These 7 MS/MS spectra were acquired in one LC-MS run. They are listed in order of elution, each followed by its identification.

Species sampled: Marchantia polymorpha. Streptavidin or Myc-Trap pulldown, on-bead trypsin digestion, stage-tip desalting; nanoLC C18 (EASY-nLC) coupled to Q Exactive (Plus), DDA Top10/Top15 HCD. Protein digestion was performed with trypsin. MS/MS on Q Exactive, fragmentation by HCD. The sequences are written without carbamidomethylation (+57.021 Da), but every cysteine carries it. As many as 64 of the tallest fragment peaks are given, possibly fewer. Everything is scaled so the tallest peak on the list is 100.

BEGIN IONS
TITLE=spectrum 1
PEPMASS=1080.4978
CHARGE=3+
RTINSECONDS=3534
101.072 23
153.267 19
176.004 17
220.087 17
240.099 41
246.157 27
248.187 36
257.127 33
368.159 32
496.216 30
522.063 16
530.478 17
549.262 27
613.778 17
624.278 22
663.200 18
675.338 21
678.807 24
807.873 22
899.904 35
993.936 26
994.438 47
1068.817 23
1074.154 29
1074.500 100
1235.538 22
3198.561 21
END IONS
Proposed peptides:
* QQQQQQQQQVGMWGSLEEDQEHRGEAR isolated at M+1, probability 0.90
Elemental formula: C131H204N46O49S | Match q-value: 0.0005 | Measured neutral mass: 3238.472 Da (M+1 peak)
Marked peaks: y2 = 246.157, y9^2+ = 549.262, y10^2+ = 613.778, y15^2+ = 899.904, y17^2+ = 993.936, y21^2+ = 1235.538, b2 = 257.127, b2-NH3 = 240.099, b3-NH3 = 368.159, b4-NH3 = 496.216, b5-NH3 = 624.278, a1 = 101.072, p-H2O^3+ = 1074.154, p-NH3^3+ = 1074.500, y17^2+ iso1 = 994.438

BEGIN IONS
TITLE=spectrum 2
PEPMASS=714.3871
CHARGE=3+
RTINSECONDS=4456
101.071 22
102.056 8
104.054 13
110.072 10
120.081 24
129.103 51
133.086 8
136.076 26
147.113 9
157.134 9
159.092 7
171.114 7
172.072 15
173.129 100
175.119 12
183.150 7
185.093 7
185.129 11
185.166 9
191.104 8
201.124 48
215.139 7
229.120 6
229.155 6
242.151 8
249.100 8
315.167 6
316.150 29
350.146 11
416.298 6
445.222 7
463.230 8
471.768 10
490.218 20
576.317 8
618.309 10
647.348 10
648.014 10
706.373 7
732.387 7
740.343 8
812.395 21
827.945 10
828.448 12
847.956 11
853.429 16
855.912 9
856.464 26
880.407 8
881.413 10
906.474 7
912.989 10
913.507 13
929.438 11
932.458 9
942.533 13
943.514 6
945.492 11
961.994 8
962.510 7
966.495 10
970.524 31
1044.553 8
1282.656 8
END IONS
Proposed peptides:
* TVDLGPFKHTVDDGLELRK isolated at M+1, probability 0.99
Elemental formula: C95H154N26O30 | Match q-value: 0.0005 | Measured neutral mass: 2140.139 Da (M+1 peak)
Marked peaks: y1 = 147.113, y3 = 416.298, y8 = 945.492, y9 = 1044.553, y11 = 1282.656, y14^2+ = 827.945, y15^2+ = 856.464, y16^2+ = 912.989, y17^2+ = 970.524, y17^3+ = 647.348, b2 = 201.124, b3 = 316.150, y1-H2O = 129.103, y15-NH3^2+ = 847.956, y17-NH3^2+ = 961.994, a2 = 173.129, immonium E = 102.056, immonium H = 110.072, immonium F = 120.081, y14^2+ iso1 = 828.448

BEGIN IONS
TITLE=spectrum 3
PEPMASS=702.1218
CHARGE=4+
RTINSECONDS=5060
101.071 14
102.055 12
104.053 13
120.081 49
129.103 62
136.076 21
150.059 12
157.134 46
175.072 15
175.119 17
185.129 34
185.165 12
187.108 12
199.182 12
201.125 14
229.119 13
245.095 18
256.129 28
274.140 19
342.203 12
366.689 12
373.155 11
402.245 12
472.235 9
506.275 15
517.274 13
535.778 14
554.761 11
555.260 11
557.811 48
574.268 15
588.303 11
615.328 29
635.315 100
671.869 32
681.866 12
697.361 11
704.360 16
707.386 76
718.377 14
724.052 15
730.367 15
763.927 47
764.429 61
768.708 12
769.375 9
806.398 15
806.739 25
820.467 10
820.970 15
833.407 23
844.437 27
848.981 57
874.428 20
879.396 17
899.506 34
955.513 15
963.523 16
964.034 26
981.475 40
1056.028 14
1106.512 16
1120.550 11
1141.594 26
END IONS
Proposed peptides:
* RSVYEPM(+15.99)QTGLIAIDSMIPIGRGQR isolated at M+1, probability 0.99
Elemental formula: C120H202N36O37S2 | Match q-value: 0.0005 | Measured neutral mass: 2804.458 Da (M+1 peak)
Marked peaks: y1 = 175.119, y10^2+ = 557.811, y11^2+ = 615.328, y12^2+ = 671.869, y13^2+ = 707.386, y14^2+ = 763.927, y15^2+ = 820.467, y16^2+ = 848.981, y17^2+ = 899.506, y18^2+ = 963.523, y20^3+ = 724.052, b4 = 506.275, b5 = 635.315, b6^2+ = 366.689, b7 = 879.396, b9^2+ = 554.761, y21-NH3^2+ = 1141.594, b10-H2O^2+ = 574.268, p-H2O^4+ = 697.361, IA-CO internal = 157.134, IA internal = 185.129, SV internal = 187.108, ID-CO internal = 201.125, ID internal = 229.119, PM(+15.99) internal = 245.095, PM(+15.99)Q internal = 373.155, immonium Q = 101.071, immonium E = 102.055, immonium M = 104.053, immonium Y = 136.076, b9^2+ iso1 = 555.260, y14^2+ iso1 = 764.429, y15^2+ iso1 = 820.970

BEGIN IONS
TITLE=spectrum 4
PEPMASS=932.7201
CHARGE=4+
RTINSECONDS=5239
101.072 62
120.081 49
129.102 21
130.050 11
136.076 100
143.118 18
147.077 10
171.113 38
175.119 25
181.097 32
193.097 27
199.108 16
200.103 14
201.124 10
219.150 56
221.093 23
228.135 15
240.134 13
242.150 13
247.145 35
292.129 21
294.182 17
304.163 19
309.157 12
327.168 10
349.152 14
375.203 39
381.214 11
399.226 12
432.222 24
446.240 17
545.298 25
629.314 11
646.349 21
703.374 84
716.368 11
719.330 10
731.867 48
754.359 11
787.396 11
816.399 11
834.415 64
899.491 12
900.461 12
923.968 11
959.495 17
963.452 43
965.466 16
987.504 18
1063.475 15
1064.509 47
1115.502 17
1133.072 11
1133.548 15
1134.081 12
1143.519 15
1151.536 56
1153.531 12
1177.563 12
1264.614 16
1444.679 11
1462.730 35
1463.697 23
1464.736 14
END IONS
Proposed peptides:
* FVQAGSEVSALLGRM(+15.99)PSAVGYQPTLSTEMGTLQER isolated at M+1, probability 0.99
Elemental formula: C160H260N44O54S2 | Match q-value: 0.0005 | Measured neutral mass: 3726.851 Da (M+1 peak)
Marked peaks: y1 = 175.119, y2 = 304.163, y3 = 432.222, y4 = 545.298, y5 = 646.349, y6 = 703.374, y7 = 834.415, y8 = 963.452, y9 = 1064.509, y10 = 1151.536, y11 = 1264.614, y13 = 1462.730, y13^2+ = 731.867, b2 = 247.145, b3 = 375.203, b4 = 446.240, b7 = 719.330, b20^2+ = 987.504, b22^2+ = 1133.072, y5-NH3 = 629.314, y7-H2O = 816.399, y10-H2O = 1133.548, b18-H2O^2+ = 900.461, a2 = 219.150, LG-CO internal = 143.118, LG internal = 171.113, PT-H2O internal = 181.097, GY-CO internal = 193.097, PT internal = 199.108, QA internal = 200.103, LS internal = 201.124, GY internal = 221.093, VQ internal = 228.135, LQ internal = 242.150, YQ internal = 292.129, QPT-H2O internal = 309.157, QPT internal = 327.168, GYQ internal = 349.152, PTLS internal = 399.226, immonium Q = 101.072, immonium F = 120.081, immonium Y = 136.076

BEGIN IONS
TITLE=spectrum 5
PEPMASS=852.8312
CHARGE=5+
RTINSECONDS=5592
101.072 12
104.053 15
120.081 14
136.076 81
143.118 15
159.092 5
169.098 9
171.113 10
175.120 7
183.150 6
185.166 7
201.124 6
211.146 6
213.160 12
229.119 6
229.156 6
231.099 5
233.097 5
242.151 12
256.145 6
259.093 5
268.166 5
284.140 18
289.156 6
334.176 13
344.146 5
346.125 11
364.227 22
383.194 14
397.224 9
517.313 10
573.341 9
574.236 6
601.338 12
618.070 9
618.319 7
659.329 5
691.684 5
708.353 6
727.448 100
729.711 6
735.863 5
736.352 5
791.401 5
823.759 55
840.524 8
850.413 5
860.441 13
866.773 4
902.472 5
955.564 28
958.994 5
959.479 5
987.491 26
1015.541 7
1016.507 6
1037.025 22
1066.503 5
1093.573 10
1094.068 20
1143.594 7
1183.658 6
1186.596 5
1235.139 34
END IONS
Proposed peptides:
* GIYPAVDPLDSTSTMLQPWIVGEEHYETAQGVKQTLQR isolated at M+2, probability 0.90
Elemental formula: C189H293N49O61S | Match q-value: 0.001 | Measured neutral mass: 4259.120 Da (M+2 peak)
Marked peaks: y1 = 175.120, y4 = 517.313, y16^2+ = 958.994, y17^2+ = 987.491, y18^2+ = 1037.025, y18^3+ = 691.684, y19^2+ = 1093.573, y20^2+ = 1186.596, y20^3+ = 791.401, y21^2+ = 1235.139, y21^3+ = 823.759, b2 = 171.113, b3 = 334.176, b6 = 601.338, a2 = 143.118, a6 = 573.341, PA internal = 169.098, PL-CO internal = 183.150, IV-CO internal = 185.166, LD-CO internal = 201.124, PL internal = 211.146, IV internal = 213.160, LD internal = 229.119, ET internal = 231.099, TM internal = 233.097, LQ internal = 242.151, PW-CO internal = 256.145, EE internal = 259.093, PAV internal = 268.166, PW internal = 284.140, PAVD internal = 383.194, PWI internal = 397.224, immonium Q = 101.072, immonium M = 104.053, immonium Y = 136.076, immonium W = 159.092, y19^2+ iso1 = 1094.068

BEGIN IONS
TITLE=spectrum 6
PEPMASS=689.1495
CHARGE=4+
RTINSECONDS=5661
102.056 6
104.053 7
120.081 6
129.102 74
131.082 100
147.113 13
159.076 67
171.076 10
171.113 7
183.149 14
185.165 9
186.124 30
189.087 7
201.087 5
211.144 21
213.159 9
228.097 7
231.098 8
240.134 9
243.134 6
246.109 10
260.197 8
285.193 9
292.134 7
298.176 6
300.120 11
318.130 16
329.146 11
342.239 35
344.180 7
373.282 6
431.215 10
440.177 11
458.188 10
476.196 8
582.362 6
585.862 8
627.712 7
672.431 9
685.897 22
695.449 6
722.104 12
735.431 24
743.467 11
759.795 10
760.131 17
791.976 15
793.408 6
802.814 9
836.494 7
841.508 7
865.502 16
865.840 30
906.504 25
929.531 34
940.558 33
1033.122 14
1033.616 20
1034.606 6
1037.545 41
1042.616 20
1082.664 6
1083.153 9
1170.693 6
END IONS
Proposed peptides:
* SASTEIVGKPTVLVAEKLGEAGLELLK isolated at M+1, probability 0.99
Elemental formula: C123H214N30O40 | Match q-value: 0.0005 | Measured neutral mass: 2752.569 Da (M+1 peak)
Marked peaks: y1 = 147.113, y2 = 260.197, y3 = 373.282, y6 = 672.431, y7 = 743.467, y9 = 929.531, y10 = 1042.616, y11^2+ = 585.862, y13^2+ = 685.897, y14^2+ = 735.431, y15^2+ = 791.976, y16^2+ = 841.508, y18^2+ = 940.558, y20^2+ = 1033.122, y21^3+ = 722.104, y22^3+ = 759.795, y23^3+ = 802.814, y24^3+ = 836.494, y25^3+ = 865.502, b2 = 159.076, b3 = 246.109, b5 = 476.196, y1-H2O = 129.102, b3-H2O = 228.097, b4-H2O = 329.146, b5-H2O = 458.188, a2 = 131.082, ST-H2O internal = 171.076, VA internal = 171.113, IV-CO internal = 185.165, GK internal = 186.124, ST internal = 189.087, AE internal = 201.087, IV internal = 213.159, TE internal = 231.098, EI internal = 243.134, VGK internal = 285.193, PTV internal = 298.176, STE-H2O internal = 300.120, STE internal = 318.130, TEI internal = 344.180, STEI internal = 431.215, immonium E = 102.056, y22^3+ iso1 = 760.131, y25^3+ iso1 = 865.840, y20^2+ iso1 = 1033.616

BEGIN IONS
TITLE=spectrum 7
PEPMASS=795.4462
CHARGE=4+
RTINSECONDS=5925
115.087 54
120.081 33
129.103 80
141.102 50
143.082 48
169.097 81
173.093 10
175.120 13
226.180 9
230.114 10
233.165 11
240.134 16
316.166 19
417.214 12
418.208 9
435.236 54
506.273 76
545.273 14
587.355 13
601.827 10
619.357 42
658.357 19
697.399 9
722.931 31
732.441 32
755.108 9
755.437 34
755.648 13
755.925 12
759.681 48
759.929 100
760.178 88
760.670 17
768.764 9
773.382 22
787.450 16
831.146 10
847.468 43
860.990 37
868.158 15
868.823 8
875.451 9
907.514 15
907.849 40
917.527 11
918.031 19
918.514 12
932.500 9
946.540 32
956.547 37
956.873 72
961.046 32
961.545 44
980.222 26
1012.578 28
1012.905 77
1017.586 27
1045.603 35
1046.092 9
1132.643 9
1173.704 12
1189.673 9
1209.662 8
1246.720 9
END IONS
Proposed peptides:
* AAPAFTQLDTKLSIFETGIKVVDLLAPYR isolated at M+1, probability 0.99
Elemental formula: C148H237N35O42 | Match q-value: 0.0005 | Measured neutral mass: 3177.756 Da (M+1 peak)
Marked peaks: y1 = 175.120, y3 = 435.236, y4 = 506.273, y5 = 619.357, y6 = 732.441, y7 = 847.468, y8 = 946.540, y9 = 1045.603, y10 = 1173.704, y10^2+ = 587.355, y13^2+ = 722.931, y14^2+ = 787.450, y15^2+ = 860.990, y16^2+ = 917.527, y17^2+ = 961.046, y18^2+ = 1017.586, y20^3+ = 755.108, y21^2+ = 1189.673, y22^3+ = 831.146, y24^3+ = 907.514, y26^3+ = 980.222, y27^4+ = 759.681, b2 = 143.082, b3 = 240.134, y3-NH3 = 418.208, a2 = 115.087, AP-CO internal = 141.102, AP internal = 169.097, TQ internal = 230.114, PAF internal = 316.166, PAFT internal = 417.214, PAFTQ internal = 545.273, PAFTQL internal = 658.357, immonium F = 120.081, y20^3+ iso1 = 755.437, y27^4+ iso1 = 759.929, y27^4+ iso2 = 760.178, y24^3+ iso1 = 907.849, y16^2+ iso1 = 918.031, y17^2+ iso1 = 961.545